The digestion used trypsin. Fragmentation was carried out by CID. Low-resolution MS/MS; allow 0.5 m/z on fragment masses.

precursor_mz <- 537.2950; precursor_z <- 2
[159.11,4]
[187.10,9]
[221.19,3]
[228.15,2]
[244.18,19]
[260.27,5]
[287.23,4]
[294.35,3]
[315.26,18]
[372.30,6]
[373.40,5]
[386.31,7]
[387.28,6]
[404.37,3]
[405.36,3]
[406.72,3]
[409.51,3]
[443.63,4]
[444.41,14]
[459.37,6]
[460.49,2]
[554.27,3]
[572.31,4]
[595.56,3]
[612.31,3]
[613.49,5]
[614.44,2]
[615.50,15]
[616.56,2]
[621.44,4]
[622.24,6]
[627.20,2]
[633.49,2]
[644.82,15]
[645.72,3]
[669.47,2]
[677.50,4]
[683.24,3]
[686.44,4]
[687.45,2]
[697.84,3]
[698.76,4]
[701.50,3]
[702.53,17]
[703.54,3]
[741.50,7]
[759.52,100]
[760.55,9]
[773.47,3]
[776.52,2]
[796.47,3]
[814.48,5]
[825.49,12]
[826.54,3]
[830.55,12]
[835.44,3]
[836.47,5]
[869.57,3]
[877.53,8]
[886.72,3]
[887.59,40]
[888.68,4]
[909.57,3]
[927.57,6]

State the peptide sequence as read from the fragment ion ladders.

Precursor m/z 537.2950 at 2+ works out to 1072.575 Da neutral mass.

With water plus a proton (19.018) as the starting point, the y ladder from the C-terminus reads:
y2 260.27: +241.25 = perhaps K/Q + L/I (order unknown)
y3 373.40: +113.13 = L/I
y5 615.50: +242.10 = perhaps E + L/I, or K/Q + N (order unknown)
y6 702.53: +87.03 = S
y7 759.52: +56.99 = G
y8 830.55: +71.03 = A
y9 887.59: +57.04 = G
From the last y ion to the whole peptide (MH+): 185.99 = perhaps W, or A + D, or E + G, or S + V (order unknown)

b-ion series, N-terminus onward, starting at 1.007 (a proton):
b ion 187.10: +186.09 = perhaps W, or A + D, or E + G, or S + V (order unknown)
b ion 244.18: +57.08 = G
b ion 315.26: +71.08 = A
b ion 372.30: +57.04 = G
b ion 459.37: +87.07 = S
b ion 572.31: +112.94 = L/I
b ion 701.50: +129.19 = E
b ion 814.48: +112.98 = L/I
b ion 927.57: +113.09 = L/I
Going from the last b ion to the whole peptide (MH+ minus water): 128.00 = K/Q

Putting the steps together: [gap 186.09]GAGSLELL(K/Q). This is not a full sequence. L is written for L/I.

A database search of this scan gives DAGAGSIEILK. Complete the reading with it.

DA weighs 186.064, for the gap of 186.09.
Calculated mass 1072.576 Da; observed 1072.575 Da.

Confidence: 99%
Annotation: 159.11: a2, 187.10: b2, 244.18: b3, 260.27: y2, 287.23: a4, 315.26: b4, 372.30: b5, 373.40: y3, 444.41: y9^2, 459.37: b6, 460.49: b6+i, 554.27: b7-18, 572.31: b7, 615.50: y5, 616.56: y5+i, 701.50: b8, 702.53: y6, 703.54: y6+i, 741.50: y7-18, 759.52: y7, 760.55: y7+i, 796.47: b9-18, 814.48: b9, 830.55: y8, 869.57: y9-18, 887.59: y9, 888.68: y9+i, 909.57: b10-18, 927.57: b10